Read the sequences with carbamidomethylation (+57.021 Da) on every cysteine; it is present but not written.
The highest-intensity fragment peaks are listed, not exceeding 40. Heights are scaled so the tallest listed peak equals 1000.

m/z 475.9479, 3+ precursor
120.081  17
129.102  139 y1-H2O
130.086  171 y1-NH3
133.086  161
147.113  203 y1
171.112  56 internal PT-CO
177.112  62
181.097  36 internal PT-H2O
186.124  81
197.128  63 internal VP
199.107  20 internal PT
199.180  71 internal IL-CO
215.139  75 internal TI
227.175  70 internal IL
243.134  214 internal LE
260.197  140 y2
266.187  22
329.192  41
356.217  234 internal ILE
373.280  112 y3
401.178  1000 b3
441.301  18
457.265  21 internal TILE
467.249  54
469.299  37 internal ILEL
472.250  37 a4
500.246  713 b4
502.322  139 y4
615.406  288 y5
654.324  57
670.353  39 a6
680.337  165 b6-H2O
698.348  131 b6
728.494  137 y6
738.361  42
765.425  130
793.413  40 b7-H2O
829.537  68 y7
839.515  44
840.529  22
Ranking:
- REDVPTILELIK - 99%
Mods: none | Molecular formula: C64H112N16O20 | Monoisotopic mass: 1424.8239 Da | Backbone bonds with an ion: 9 of 11 | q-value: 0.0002 | Organism: Verticillium dahliae | Order not shown by the fragments: R1-D3

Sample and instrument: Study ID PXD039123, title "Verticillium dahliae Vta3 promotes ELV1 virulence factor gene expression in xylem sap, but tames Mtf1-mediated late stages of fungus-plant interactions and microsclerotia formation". The specimen is from Verticillium dahliae JR2. The sample: strain: JR2; material: mycelium; medium: potato dextrose medium; time: 5 days growth; extract: GFP-Trap pull-down eluate. Cleavage enzyme: trypsin. Instrument used: Q Exactive HF. These are deconvoluted peaks, so an ion of higher charge, the precursor included, can appear at its 1+ m/z.